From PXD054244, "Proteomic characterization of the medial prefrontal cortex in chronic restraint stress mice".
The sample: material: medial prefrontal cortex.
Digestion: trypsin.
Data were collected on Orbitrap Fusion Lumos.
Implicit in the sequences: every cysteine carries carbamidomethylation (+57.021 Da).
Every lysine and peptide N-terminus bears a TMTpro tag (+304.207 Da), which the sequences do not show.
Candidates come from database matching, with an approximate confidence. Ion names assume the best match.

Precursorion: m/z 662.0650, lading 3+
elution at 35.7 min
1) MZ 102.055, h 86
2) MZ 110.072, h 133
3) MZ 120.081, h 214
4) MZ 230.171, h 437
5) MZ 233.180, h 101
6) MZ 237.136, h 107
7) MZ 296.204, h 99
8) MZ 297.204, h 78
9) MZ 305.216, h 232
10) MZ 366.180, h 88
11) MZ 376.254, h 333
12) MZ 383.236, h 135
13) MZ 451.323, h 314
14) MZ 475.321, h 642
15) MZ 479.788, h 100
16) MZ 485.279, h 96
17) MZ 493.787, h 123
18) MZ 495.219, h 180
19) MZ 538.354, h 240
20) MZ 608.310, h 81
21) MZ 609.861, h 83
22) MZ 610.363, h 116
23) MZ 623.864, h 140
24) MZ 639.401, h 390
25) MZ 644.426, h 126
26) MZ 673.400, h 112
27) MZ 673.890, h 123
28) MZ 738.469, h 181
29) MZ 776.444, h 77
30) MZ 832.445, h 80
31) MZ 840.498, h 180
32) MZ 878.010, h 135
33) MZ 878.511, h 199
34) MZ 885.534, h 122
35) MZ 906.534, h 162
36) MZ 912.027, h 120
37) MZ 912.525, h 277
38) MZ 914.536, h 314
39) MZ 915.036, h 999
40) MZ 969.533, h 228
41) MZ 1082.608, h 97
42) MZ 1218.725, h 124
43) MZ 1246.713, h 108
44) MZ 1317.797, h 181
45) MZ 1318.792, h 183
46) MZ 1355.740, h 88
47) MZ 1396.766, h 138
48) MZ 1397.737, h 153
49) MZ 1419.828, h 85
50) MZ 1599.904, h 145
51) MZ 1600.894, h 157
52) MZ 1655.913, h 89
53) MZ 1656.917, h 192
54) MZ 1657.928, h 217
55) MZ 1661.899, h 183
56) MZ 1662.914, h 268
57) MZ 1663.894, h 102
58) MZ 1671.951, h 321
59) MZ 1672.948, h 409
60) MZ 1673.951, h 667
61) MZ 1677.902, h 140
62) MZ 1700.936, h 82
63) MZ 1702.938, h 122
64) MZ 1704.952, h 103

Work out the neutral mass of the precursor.
1983.173 Da, from (m/z − 1.00728) × 3.

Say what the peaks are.
451.323: y1 +K; 538.354: y2 +S; 639.401: y3 +T; 738.469: y4 +V; 885.534: y5 +F; 376.254: b1 +A; 475.321: b2 +V; 493.787: b6^2; 1246.713: b8 +LF; 623.864: b8^2; 673.400: b9^2 +V; 840.498: b5-NH3; 969.533: b6-NH3; 485.279: b6-NH3^2; 1082.608: b7-NH3; 1218.725: a8; 102.055: E immonium; 120.081: F immonium; 305.216: intact tag

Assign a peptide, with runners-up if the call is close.
  AVPREELFVTSK - 0.99